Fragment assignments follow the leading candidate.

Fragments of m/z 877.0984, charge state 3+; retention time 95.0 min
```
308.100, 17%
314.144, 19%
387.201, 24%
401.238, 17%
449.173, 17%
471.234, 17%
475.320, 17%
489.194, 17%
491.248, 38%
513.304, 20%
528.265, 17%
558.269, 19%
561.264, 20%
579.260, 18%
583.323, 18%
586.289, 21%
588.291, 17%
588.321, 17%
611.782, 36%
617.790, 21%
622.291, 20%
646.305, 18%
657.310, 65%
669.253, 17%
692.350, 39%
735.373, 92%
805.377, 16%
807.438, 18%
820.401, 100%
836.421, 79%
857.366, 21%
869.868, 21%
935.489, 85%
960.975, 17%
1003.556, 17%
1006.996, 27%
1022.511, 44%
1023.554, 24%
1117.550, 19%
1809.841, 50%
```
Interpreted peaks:
ion	m/z
y4	491.25
y5	622.29
y6	735.37
y7	836.42
y8	935.49
y9	1022.51
y16	1809.84
b5	579.26
b6	692.35
b7	820.40
y20-NH3^2	1117.55
int SVTL	401.24
int PSETL	528.27
int PSETLE	657.31
What it could be:
* FC[Carbamidomethyl]ASLLQPSETLEMSVTLMSQEK | very likely, 90%
Precursor error: +9.4 ppm
Share of listed intensity explained: 57%
Bond coverage: 9 of 22
Neutral mass: 2628.273 Da
Order taken from the database: F1-L5, P8-M14, S20-K23

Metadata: Proteins were digested with trypsin. Instrument | timsTOF Pro.